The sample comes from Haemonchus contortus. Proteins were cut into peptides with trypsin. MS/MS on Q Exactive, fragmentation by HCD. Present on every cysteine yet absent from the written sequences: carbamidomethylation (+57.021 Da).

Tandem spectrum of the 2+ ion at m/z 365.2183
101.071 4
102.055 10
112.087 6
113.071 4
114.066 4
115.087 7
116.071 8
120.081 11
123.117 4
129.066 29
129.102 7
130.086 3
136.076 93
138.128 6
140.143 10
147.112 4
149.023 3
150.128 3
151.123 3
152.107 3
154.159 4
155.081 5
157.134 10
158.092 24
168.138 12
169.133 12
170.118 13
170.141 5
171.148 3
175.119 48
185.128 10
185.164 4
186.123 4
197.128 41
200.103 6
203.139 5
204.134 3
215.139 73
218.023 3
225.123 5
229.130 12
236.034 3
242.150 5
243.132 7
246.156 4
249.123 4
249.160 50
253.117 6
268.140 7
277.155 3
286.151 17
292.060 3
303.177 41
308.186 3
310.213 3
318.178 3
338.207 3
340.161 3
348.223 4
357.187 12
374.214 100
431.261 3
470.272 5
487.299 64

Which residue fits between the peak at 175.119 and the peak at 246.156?
The spacing comes out at 71.037. That corresponds to alanine (A), residue mass 71.037.

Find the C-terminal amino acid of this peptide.
R (arginine).

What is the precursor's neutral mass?
Subtract 1.00728 from the m/z and multiply the result by 2: 728.422 Da.

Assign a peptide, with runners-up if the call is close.
EIIAGAR, probability 90%

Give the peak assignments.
{"y1": 175.119, "y2": 246.156, "y3": 303.177, "y4": 374.214, "y5": 487.299, "b2": 243.132, "y1-NH3": 158.092, "y2-NH3": 229.130, "y3-NH3": 286.151, "y4-NH3": 357.187, "y5-NH3": 470.272, "b2-H2O": 225.123, "b3-H2O": 338.207, "a1": 102.055, "a2": 215.139, "int. AG-CO": 101.071, "int. AG": 129.066, "int. IA-CO": 157.134, "int. IA": 185.128, "int. AGA": 200.103, "int. IAG": 242.150, "immonium R-NH3": 112.087}

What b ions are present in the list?
b2.

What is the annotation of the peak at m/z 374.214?
The signal at m/z 374.214 is annotated y4: the last 4 residues (AGAR), charge 1+.

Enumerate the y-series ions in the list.
y1, y2, y3, y4 and y5.